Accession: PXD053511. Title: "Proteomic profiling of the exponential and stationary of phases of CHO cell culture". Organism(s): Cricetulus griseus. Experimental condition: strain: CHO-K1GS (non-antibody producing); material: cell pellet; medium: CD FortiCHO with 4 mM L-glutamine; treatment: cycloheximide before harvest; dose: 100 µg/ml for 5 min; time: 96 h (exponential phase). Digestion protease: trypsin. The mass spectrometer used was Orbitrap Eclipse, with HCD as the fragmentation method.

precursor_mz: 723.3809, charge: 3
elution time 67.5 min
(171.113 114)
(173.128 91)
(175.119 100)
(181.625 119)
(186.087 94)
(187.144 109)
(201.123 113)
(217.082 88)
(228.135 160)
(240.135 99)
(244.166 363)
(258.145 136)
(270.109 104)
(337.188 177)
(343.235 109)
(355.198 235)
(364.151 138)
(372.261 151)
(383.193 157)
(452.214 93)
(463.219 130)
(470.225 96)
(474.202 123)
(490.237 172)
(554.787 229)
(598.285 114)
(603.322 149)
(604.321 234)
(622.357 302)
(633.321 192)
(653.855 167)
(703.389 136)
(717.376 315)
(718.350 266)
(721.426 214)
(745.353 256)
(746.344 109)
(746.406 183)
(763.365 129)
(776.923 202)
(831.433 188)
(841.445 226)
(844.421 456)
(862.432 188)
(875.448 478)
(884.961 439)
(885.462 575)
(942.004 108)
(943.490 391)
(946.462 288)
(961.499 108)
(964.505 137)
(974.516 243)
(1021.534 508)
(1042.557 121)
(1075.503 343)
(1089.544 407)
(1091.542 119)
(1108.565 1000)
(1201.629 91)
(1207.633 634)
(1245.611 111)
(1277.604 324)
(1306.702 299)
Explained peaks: [(244.17, "y2 +PK"), (372.26, "y3 +K"), (622.36, "y5 +SY"), (721.43, "y6 +V"), (964.51, "y8 +NE"), (1021.53, "y9 +G"), (1108.57, "y10 +S"), (554.79, "y10^2"), (1207.63, "y11 +V"), (604.32, "y11^2"), (1306.70, "y12 +V"), (653.86, "y12^2"), (703.39, "y13^2 +V"), (776.92, "y14^2 +F"), (841.45, "y15^2 +E"), (884.96, "y16^2 +S"), (186.09, "b2 +QG"), (763.37, "b7"), (862.43, "b8 +V"), (961.50, "b9 +V"), (1091.54, "y10-17"), (270.11, "b3-17"), (383.19, "b4-17"), (470.23, "b5-17"), (598.29, "b6-18"), (745.35, "b7-18"), (844.42, "b8-18"), (943.49, "b9-18"), (1042.56, "b10-18"), (717.38, "p-18^3"), (173.13, "LS-28 internal"), (201.12, "LS internal"), (217.08, "SE internal"), (364.15, "SEF internal"), (463.22, "SEFV internal"), (885.46, "y16^2 iso1")]
What it could be:
  QGTLSEFVVVSGNEVSYKPK | 99%
Modified residues: none; Theoretical neutral mass: 2167.1161 Da; Precursor error: +2.2 ppm; Bonds covered: 14 of 19; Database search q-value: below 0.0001; From protein: NAD(P)H oxidoreductase RTN4IP1, mitochondrial (Rtn4ip1, G3GXJ0); Location: 153-172; Residues whose order the peaks leave open: Q1-G2, T3-L4, N13-E14, S16-Y17, P19-K20
Probable second peptide in the scan: VAGMDVELTVEER/2 at m/z 724.36, with b2 171.11, y1 175.12, b3 228.14, b5 474.20, y5 633.32, y6 746.41, y7 875.45, y8 974.52, y9 1089.54, y11 1277.60